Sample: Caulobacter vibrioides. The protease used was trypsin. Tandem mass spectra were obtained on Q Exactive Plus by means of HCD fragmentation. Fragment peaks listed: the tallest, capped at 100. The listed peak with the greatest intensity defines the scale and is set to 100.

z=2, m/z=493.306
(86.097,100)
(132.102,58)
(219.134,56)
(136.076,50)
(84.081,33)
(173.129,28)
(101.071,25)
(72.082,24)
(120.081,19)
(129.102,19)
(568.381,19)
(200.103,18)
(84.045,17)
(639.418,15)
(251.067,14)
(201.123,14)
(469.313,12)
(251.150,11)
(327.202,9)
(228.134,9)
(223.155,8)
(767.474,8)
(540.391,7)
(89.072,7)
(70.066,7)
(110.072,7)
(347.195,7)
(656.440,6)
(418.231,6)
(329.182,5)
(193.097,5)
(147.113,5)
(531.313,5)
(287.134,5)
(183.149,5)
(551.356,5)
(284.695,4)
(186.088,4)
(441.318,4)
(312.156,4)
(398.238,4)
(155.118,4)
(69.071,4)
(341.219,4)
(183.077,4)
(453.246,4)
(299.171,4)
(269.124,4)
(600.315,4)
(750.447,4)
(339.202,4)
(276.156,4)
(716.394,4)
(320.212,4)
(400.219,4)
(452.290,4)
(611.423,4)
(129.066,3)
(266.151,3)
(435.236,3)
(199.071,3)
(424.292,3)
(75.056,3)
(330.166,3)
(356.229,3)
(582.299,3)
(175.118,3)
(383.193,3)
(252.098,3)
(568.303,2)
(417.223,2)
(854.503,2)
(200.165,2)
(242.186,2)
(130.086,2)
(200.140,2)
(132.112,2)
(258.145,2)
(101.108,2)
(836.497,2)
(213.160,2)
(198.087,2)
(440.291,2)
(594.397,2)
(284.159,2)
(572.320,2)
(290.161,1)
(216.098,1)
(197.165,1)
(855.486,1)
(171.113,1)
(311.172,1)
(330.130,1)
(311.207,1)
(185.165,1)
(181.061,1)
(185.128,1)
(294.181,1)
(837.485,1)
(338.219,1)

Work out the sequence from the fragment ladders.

A neutral mass of 984.597 Da follows from the precursor at m/z 493.306 with charge 2+.

y-ion series, C-terminus onward, starting at 19.018 (water plus a proton):
y1 132.102: +113.084 = L/I
y2 219.134: +87.032 = S
y3 347.195: +128.061 = Q
y4 418.231: +71.036 = A
From the final y ion to the whole peptide (MH+): 567.37 = a stretch that the mass alone does not identify

b ions, from the N-terminus, starting at a proton (1.007):
b2 242.186: +241.179 = possibly K + L/I
b3 356.229: +114.043 = N
b4 469.313: +113.084 = L/I
b5 568.381: +99.068 = V
b6 639.418: +71.037 = A
b7 767.474: +128.056 = Q
b8 854.503: +87.029 = S
Difference between MH+ less water and the last b ion: 113.09 = L/I

So far the sequence reads [gap 241.179]NLVAQSL, with masses in place of the unread parts. L = Leu or Ile.

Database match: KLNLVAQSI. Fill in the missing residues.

241.179 = KL (calculated 241.179)
Whole peptide: calculated 984.597 Da, measured 984.597.

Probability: 99%
Fragment annotation: 72.08: imm. V; 84.05: imm. Q-NH3; 84.08: imm. K-NH3; 86.10: imm. L/I; 101.07: imm. Q; 101.11: a1; 132.10: y1; 171.11: internal VA; 185.17: internal LV-CO; 198.09: internal QS-H2O; 200.10: internal AQ; 200.14: internal LN-CO; 201.12: y2-H2O; 213.16: internal LV; 216.10: internal QS; 219.13: y2; 228.13: internal LN; 242.19: b2; 269.12: internal AQS-H2O; 284.70: b5(2+); 287.13: internal AQS; 299.17: internal VAQ; 311.21: b6-H2O(2+); 320.21: b6(2+); 327.20: internal NLV; 329.18: y3-H2O; 330.17: y3-NH3; 338.22: b3-H2O; 339.20: b3-NH3; 341.22: internal LNL; 347.20: y3; 356.23: b3; 398.24: internal NLVA; 400.22: y4-H2O; 418.23: y4; 441.32: a4; 452.29: b4-NH3; 469.31: b4; 551.36: b5-NH3; 568.38: b5; 611.42: a6; 639.42: b6; 750.45: b7-NH3; 767.47: b7; 836.50: b8-H2O; 837.49: b8-NH3; 854.50: b8